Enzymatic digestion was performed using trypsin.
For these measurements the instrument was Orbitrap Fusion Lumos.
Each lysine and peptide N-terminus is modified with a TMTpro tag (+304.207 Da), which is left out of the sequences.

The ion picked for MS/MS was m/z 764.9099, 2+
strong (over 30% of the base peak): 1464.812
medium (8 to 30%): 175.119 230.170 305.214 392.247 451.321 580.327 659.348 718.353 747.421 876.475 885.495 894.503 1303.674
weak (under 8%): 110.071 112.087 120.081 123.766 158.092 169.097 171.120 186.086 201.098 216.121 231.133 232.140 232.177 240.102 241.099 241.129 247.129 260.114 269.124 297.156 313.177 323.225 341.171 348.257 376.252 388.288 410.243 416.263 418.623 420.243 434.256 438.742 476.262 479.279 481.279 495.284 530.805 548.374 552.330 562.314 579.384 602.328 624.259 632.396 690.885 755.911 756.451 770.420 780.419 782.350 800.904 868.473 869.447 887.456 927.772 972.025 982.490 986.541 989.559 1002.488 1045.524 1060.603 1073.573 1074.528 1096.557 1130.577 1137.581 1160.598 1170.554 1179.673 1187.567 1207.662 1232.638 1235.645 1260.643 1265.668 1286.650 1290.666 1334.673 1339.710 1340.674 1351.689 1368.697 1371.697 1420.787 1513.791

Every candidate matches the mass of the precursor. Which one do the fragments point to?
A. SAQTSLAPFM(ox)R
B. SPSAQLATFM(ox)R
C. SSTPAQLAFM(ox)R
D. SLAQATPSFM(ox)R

Selected: C, SSTPAQLAFM(ox)R. Matched b and y ions stand at 5 for A, 5 for B, 9 for C and 5 for D.

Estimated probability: 99%
Fragment annotation: R-17 immonium 112.09 | F immonium 120.08 | y1-17 158.09 | y1 175.12 | whole tag 305.21 | b1 392.25 | y4-64 476.26 | b2 479.28 | a3 552.33 | b3-18 562.31 | b3 580.33 | p-18^2+ 755.91 | b6 876.48 | y8-64 885.50 | y9-64 986.54 | b7 989.56 | b8 1060.60 | y10-64 1073.57 | y10 1137.58 | a9 1179.67 | b9 1207.66